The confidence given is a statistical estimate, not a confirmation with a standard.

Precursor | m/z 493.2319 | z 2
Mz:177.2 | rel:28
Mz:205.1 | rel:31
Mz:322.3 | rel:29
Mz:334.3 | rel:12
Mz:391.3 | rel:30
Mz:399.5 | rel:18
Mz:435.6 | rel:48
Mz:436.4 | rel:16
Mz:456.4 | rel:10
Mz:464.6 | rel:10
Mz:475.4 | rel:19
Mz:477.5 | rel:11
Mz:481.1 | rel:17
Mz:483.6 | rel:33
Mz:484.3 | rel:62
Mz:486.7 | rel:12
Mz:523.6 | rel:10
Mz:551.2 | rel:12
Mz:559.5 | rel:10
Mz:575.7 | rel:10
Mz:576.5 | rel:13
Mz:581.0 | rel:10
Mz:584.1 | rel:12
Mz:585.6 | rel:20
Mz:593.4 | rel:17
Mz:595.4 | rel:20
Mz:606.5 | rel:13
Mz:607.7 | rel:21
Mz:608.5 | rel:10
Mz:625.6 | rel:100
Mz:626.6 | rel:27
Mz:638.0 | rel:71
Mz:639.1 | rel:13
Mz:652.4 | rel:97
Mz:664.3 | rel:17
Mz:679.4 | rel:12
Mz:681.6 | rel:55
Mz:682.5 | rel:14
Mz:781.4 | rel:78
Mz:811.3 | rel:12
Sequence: GFEGC[+57.0215]IFR
Chance of being right: 0.99
Modifications: carbamidomethylation on C5; Mass error: +0.5 ppm; Share of listed intensity explained: 41%; Observed mass: 984.449 Da; Stretches of unproven order: G1-F2
Peaks accounted for: y5 652.4; y6 781.4; p-H2O++ 484.3; b2 205.1; b4 or y6++ 391.3; y2 322.3; a2 177.2; y4 595.4; b6 664.3; b7 811.3; b5 551.2; b3 334.3

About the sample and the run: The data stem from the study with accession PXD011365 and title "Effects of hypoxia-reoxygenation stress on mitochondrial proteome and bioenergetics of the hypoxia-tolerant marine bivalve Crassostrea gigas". Origin (species): Magallana gigas. Recorded for this sample: material: gill mitochondria; extract: phosphoprotein-enriched mitochondrial proteins. Cleaved with trypsin. Fragment masses are of low resolution, good to about 0.5 m/z.